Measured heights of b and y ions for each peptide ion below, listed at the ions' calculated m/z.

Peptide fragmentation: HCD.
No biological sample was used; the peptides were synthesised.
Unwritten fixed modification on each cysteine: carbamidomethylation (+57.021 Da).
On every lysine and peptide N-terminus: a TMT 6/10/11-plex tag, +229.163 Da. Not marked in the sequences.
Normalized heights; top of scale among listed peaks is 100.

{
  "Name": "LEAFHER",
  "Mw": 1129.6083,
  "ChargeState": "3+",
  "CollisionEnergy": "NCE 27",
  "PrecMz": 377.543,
  "x": [175.119,221.114,294.648,304.162,330.167,343.254,394.688,414.234,441.220,472.297,478.756,543.334,588.289,659.326,690.402,788.369],
  "intensity": [25,79,25,50,15,21,2,7,100,64,5,94,17,6,28,4],
  "assignment": ["y1","y3²⁺","y4²⁺","y2","y5²⁺","b1","y6²⁺","b5²⁺","y3","b2","b6²⁺","b3","y4","y5","b4","y6"]
}

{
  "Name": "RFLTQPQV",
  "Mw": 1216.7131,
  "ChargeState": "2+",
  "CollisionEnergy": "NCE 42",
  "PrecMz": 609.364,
  "x": [118.086,246.145,343.198,374.239,386.271,438.269,486.795,533.340,550.824,646.424,747.471,875.530],
  "intensity": [8,26,64,29,42,100,39,12,22,11,38,51],
  "assignment": ["y1","y2","y3","b4²⁺","b1","b5²⁺","b6²⁺","b2","b7²⁺","b3","b4","b5"]
}

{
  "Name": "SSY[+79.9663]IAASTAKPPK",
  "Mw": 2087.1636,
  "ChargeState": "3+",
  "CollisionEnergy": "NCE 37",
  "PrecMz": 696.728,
  "x": [285.694,317.202,376.276,404.234,464.323,473.328,499.842,550.366,570.381,593.882,629.400,647.264,664.919,721.461,759.902,831.385,842.976,886.492,902.422,927.639,998.676,1090.502,1099.724,1161.539,1186.756,1257.793,1518.797],
  "intensity": [4,12,43,5,14,23,12,10,100,12,8,5,7,4,46,10,2,5,9,4,2,2,1,3,2,2,1],
  "assignment": ["y3²⁺","b1","y1","b2","y4²⁺","y2","y5²⁺","y6²⁺","y3","y7²⁺","y8²⁺","b3","y9²⁺","y10²⁺","b10²⁺","b5","y11²⁺","y12²⁺","b6","y4","y5","b8","y6","b9","y7","y8","b10"]
}

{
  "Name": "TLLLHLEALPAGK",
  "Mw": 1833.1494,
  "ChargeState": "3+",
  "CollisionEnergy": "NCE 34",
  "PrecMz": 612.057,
  "x": [301.197,357.739,376.276,404.268,433.297,460.810,504.334,525.331,557.386,560.850,601.387,617.392,670.470,714.471,785.508,807.529,914.551,1027.635,1120.693],
  "intensity": [16,1,2,48,10,20,9,72,6,100,96,8,19,6,4,4,3,1,1],
  "assignment": ["y4²⁺","y5²⁺","y1","b5²⁺","y2","b6²⁺","y3","b7²⁺","b3","b8²⁺","y4","b9²⁺","b4","y5","y6","b5","y7","y8","b8"]
}

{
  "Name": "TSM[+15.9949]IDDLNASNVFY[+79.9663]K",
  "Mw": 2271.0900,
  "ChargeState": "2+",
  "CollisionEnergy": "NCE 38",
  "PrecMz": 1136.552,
  "x": [331.218,376.276,418.250,565.285,619.305,678.369,766.374,793.396,865.442,908.423,979.485,1021.507,1066.517,1135.550,1137.554,1251.597,1364.681,1479.708],
  "intensity": [41,100,37,17,49,8,55,17,23,24,20,8,27,13,19,17,17,13],
  "assignment": ["b1","y1","b2","b3","y2","b4","y3","b5","y4","b6","y5","b7","y6","b8","y7","y8","y9","y10"]
}

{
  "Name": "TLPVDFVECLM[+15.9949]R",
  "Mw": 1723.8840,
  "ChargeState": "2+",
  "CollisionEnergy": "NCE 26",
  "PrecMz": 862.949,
  "x": [175.119,322.154,331.218,435.238,444.302,541.355,595.269,640.423,641.302,697.844,724.312,755.450,823.380,902.518,970.448,1001.587,1085.475,1130.630,1184.544,1281.597,1290.660,1394.681,1403.744,1550.780],
  "intensity": [12,1,35,1,100,1,13,8,2,3,3,69,3,6,43,8,5,17,2,48,3,8,4,3],
  "assignment": ["y1","y2","b1","y3","b2","b3","y4","b4","y10²⁺","y11²⁺","y5","b5","y6","b6","y7","b7","y8","b8","y9","y10","b9","y11","b10","b11"]
}